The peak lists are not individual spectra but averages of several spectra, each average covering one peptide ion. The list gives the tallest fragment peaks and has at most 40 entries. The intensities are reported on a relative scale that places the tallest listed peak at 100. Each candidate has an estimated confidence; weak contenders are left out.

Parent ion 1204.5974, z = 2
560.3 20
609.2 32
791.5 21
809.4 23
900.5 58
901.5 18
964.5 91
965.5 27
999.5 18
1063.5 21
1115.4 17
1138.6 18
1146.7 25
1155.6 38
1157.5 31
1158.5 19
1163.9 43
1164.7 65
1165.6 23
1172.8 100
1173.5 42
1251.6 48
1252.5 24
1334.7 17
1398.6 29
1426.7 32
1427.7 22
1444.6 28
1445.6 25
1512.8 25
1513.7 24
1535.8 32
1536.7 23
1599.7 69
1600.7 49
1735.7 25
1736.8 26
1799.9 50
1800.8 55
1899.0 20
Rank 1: DHGSLVSLSNFSTVGSLM[+15.9949]GNLTR (0.99)
Mods: oxidation on M18 | Formula: C101H166N30O36S | Calculated monoisotopic mass: 2407.1802 Da | Matched intensity: 66% | Backbone bonds with an ion: 10 of 22 | Stretches of unproven order: D1-L5, S7-L8, G15-M18, G19-R23
Marked peaks: y5+ (560.3), b6+ (609.2), b8-H2O+ or y15-H2O++ (791.5), b8+ (809.4), y17++ (900.5), y9+ (964.5), y9+ isotope (965.5), y10+ (1063.5), b11+ (1157.5), b11+ isotope (1158.5), y11+ (1164.7), y11+ isotope (1165.6), y12+ (1251.6), y12+ isotope (1252.5), y13+ (1398.6), b14-H2O+ (1426.7), b14+ (1444.6), b14+ isotope (1445.6), y14+ (1512.8), y14+ isotope (1513.7), y15+ (1599.7), y15+ isotope (1600.7), y17+ (1799.9), y17+ isotope (1800.8), y18+ (1899.0)

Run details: Sample species: Escherichia coli. Fragmentation was done with CID. Expect fragment mass errors of up to 0.5 m/z.